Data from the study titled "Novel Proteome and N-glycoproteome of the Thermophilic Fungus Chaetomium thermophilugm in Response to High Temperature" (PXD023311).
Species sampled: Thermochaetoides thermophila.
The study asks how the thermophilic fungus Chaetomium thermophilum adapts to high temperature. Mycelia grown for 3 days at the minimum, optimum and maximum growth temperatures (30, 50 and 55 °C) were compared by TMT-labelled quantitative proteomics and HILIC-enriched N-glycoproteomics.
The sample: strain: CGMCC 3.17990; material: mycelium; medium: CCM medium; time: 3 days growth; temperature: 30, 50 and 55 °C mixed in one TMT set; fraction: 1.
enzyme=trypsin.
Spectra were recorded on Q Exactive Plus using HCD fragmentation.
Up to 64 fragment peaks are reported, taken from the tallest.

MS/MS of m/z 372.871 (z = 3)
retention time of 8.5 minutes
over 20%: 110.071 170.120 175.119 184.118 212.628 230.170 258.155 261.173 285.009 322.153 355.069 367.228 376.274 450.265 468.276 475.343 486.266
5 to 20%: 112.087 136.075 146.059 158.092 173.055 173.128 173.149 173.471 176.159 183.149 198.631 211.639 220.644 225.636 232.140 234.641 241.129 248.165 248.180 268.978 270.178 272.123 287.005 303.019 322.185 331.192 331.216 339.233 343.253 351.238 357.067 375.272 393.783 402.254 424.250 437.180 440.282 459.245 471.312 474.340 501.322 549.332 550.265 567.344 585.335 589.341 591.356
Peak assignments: [(110.071, "imm. H"), (112.087, "imm. R-NH3"), (158.092, "y_1-NH3"), (175.119, "y_1"), (184.118, "b_1++"), (225.636, "b_2-H2O++"), (230.170, "cleaved tag"), (234.641, "b_2++"), (258.155, "y_2-CH4SO"), (322.153, "y_2"), (339.233, "a_1"), (367.228, "b_1"), (437.180, "y_3"), (440.282, "a_2"), (450.265, "b_2-H2O"), (468.276, "b_2"), (486.266, "y_4-CH4SO"), (549.332, "b_3-H2O"), (550.265, "y_4"), (567.344, "b_3"), (585.335, "y_5-CH4SO")]
Best candidate: (+229.16)-HTVLDM(+15.99)R
How sure: 99%
Chemical formula: C44[13C]4H82N13[15N]O14S | Theoretical neutral mass: 1115.5960 Da | Explained intensity: 46% | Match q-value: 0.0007 | Species: Chaetomium thermophilum